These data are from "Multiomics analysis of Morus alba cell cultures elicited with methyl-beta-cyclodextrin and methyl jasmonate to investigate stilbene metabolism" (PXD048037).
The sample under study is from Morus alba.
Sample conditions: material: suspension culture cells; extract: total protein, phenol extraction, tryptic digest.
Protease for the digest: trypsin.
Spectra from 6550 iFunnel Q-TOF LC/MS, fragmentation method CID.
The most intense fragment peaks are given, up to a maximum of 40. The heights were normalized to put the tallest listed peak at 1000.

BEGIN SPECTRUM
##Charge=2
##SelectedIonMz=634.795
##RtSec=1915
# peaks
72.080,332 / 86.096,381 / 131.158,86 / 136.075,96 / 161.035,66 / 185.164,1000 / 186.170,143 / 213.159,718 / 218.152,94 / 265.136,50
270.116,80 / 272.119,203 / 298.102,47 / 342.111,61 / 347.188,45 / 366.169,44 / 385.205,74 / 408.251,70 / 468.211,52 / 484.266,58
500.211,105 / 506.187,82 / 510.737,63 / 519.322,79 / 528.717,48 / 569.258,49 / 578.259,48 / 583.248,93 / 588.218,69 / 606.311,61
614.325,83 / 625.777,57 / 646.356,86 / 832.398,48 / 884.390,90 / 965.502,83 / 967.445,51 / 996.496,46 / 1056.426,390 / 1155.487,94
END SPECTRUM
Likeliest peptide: LVGDVC[Carbamidomethyl]YDEAK (99%)
Modifications: carbamidomethylation on C6; Elemental formula: C54H85N13O20S; Theoretical neutral mass: 1267.5755 Da; Share of listed intensity explained: 66%; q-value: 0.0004; Measured neutral mass: 1267.575 Da
Explained peaks: 72.080 (immonium V); 86.096 (immonium L/I); 136.075 (immonium Y); 185.164 (a2); 213.159 (b2); 218.152 (y2); 347.188 (y3); 385.205 (b4); 500.211 (y8^2); 528.717 (y9^2); 569.258 (y10-H2O^2); 578.259 (y10^2); 884.390 (y7); 1056.426 (y9); 1155.487 (y10)